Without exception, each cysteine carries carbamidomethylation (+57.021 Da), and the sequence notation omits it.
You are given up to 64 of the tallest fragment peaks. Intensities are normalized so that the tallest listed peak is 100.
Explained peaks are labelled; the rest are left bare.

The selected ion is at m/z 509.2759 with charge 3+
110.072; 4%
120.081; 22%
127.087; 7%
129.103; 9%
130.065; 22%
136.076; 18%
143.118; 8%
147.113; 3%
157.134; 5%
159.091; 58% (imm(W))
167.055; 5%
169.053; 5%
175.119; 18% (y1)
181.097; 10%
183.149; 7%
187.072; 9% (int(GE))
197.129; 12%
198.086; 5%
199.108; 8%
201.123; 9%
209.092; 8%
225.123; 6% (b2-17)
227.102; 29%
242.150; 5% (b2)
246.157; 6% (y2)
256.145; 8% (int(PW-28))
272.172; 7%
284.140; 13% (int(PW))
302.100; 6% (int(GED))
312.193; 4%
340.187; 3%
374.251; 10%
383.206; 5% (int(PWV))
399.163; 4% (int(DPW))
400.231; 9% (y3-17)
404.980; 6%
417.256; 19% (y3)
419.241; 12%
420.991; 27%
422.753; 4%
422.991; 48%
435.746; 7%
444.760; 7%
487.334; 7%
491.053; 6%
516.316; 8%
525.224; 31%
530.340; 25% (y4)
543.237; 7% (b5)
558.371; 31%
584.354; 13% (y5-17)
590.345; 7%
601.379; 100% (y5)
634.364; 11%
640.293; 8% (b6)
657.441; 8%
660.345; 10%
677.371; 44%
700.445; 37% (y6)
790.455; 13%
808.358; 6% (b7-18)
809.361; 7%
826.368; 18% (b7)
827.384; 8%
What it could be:
* QLGEDPWVAIK[Carbamyl]AR	good
Modified residues: carbamylation on K11; Formula: C68H108N20O20; Explained intensity: 42%; Cleavages seen: 9 of 12; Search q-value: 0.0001; Protein match: Small ribosomal subunit protein bS1 (rpsA, Q9HZ71); Protein's organism: Pseudomonas aeruginosa; Neutral mass: 1524.806 Da

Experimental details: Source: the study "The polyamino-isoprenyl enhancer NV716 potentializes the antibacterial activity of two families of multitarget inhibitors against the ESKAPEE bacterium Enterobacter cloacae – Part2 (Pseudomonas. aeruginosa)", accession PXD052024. Source organism: Pseudomonas aeruginosa BWHPSA046. The sample was digested using trypsin. The experiment used Q Exactive Plus as its mass spectrometer. Multiply charged fragments may be listed at their singly charged m/z, since the data were charge-deconvoluted.